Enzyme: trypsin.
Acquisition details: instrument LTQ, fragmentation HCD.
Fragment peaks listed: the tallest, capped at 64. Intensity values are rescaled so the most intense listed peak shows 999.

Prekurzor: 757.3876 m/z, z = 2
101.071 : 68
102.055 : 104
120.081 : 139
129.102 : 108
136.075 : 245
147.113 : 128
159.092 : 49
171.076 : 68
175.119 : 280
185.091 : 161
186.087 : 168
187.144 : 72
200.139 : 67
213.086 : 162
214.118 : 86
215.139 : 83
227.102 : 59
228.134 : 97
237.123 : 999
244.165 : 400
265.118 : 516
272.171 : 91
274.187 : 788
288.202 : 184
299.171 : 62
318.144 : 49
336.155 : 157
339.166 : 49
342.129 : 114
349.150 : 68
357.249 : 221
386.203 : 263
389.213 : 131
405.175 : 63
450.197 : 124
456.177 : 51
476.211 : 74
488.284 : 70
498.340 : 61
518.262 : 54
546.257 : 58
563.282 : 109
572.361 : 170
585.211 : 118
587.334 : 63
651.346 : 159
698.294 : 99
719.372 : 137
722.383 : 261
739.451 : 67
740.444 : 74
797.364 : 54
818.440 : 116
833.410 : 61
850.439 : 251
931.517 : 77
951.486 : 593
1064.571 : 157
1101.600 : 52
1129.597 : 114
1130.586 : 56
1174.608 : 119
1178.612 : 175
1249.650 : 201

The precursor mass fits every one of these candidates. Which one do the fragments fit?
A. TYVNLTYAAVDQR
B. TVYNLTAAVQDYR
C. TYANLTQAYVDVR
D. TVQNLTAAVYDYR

The peptide is TYANLTQAYVDVR (C). For the b and y ions, the match counts are 3 for A, 1 for B, 15 for C and 1 for D.

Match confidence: almost certain, 99%
Ion assignments:
* 175.119 = y1 +R
* 274.187 = y2 +V
* 389.213 = y3 +D
* 488.284 = y4 +V
* 651.346 = y5 +Y
* 722.383 = y6 +A
* 850.439 = y7 +Q
* 951.486 = y8 +T
* 1064.571 = y9 +L
* 1178.612 = y10 +N
* 1249.650 = y11 +A
* 265.118 = b2 +TY
* 336.155 = b3 +A
* 450.197 = b4 +N
* 563.282 = b5 +L
* 833.410 = y7-17
* 318.144 = b3-18
* 546.257 = b5-17
* 237.123 = a2
* 186.087 = internal AN
* 187.144 = internal LT-28
* 200.139 = internal NL-28
* 215.139 = internal LT
* 228.134 = internal NL
* 299.171 = internal ANL
* 349.150 = internal YAN
* 101.071 = immonium Q
* 136.075 = immonium Y
Likely also present: DPEGGEIVFGGVDPK (2+), giving y1 147.113, b2 213.086, y2 244.165, b3 342.129, b6 585.211, b7 698.294, y7 719.372, b8 797.364, y8 818.440, y9 931.517, y12 1174.608